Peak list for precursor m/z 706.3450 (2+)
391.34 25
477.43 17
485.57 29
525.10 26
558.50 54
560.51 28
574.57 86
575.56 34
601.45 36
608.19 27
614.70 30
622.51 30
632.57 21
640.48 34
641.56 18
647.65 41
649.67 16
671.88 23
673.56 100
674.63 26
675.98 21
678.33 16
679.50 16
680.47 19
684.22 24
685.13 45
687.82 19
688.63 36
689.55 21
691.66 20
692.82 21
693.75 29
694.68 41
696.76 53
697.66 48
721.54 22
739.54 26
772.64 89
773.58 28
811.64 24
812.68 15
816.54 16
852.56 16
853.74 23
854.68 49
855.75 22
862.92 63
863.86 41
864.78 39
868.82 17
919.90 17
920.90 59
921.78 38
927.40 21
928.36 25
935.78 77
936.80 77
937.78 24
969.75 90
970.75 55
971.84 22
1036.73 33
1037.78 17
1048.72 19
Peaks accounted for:
  477.43 b4
  558.50 y5
  622.51 b5-18
  640.48 b5
  641.56 b5 M+1
  673.56 y6
  674.63 y6 M+1
  721.54 b6-18
  739.54 b6
  772.64 y7
  773.58 y7 M+1
  854.68 b7
  855.75 b7 M+1
  935.78 y8
  1036.73 y9
  1037.78 y9 M+1
Shortlist:
1. FDLTYVDPSQAR [99%]
Mods: none | Precursor mass error: -1.8 ppm | Explained intensity: 29% | Bonds covered: 5 of 11 | Precursor neutral mass: 1410.675 Da | Residues whose order the peaks leave open: F1-L3, P8-R12

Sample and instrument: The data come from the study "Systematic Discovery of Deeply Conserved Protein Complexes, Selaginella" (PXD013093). Source species: Selaginella moellendorffii. Experimental condition: run type: fraction series; material: green tissue; extract: native protein extract, size exclusion chromatography; fraction: SEC fraction 20. For digestion, trypsin was used. Mass spectrometer: Orbitrap Fusion Lumos. Expect fragment mass errors of up to 0.5 m/z.